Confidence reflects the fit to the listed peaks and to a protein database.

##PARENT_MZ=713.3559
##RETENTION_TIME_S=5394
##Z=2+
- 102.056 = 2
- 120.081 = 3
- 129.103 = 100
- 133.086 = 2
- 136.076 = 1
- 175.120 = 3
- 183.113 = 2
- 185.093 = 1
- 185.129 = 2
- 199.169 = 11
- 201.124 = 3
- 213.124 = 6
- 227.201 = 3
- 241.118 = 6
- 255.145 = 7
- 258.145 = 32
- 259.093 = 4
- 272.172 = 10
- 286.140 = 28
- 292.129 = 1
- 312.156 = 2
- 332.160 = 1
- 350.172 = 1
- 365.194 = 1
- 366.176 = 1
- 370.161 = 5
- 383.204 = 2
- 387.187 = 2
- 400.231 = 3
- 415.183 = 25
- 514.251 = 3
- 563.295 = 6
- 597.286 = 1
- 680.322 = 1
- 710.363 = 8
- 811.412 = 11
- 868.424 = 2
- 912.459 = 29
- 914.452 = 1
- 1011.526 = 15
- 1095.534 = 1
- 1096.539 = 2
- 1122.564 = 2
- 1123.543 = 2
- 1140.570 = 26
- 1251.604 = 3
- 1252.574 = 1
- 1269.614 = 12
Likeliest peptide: [Carbamidomethyl]-VEEVTTFYQPR (0.75); alternatively VE[Carbamidomethyl]EVTTFYQPR (0.05); alternatively other (0.20)
Measured neutral mass: 1424.697 Da
Annotated peaks for the leading candidate:
| m/z | ion |
|---|---|
| 102.056 | imm E |
| 120.081 | imm F |
| 129.103 | a1 |
| 136.076 | imm Y |
| 175.120 | y1 |
| 183.113 | internal VT-H2O |
| 201.124 | internal VT |
| 255.145 | y2-NH3 |
| 258.145 | a2 |
| 259.093 | internal EE |
| 272.172 | y2 |
| 286.140 | b2 |
| 292.129 | internal YQ |
| 332.160 | internal TTF-H2O |
| 350.172 | internal TTF |
| 383.204 | y3-NH3 |
| 387.187 | a3 |
| 400.231 | y3 |
| 415.183 | b3 |
| 514.251 | b4 |
| 563.295 | y4 |
| 597.286 | b5-H2O |
| 710.363 | y5 |
| 811.412 | y6 |
| 912.459 | y7 |
| 1011.526 | y8 |
| 1122.564 | y9-H2O |
| 1123.543 | y9-NH3 |
| 1140.570 | y9 |
| 1269.614 | y10 |

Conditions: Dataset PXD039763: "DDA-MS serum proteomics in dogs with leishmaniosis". In terms of species, the sample is from Canis lupus familiaris. Experimental condition: material: serum; extract: SCX elution 100 mM NH4HCO3. Protein digestion was performed with trypsin. The mass spectrometer used for acquisition was Q Exactive.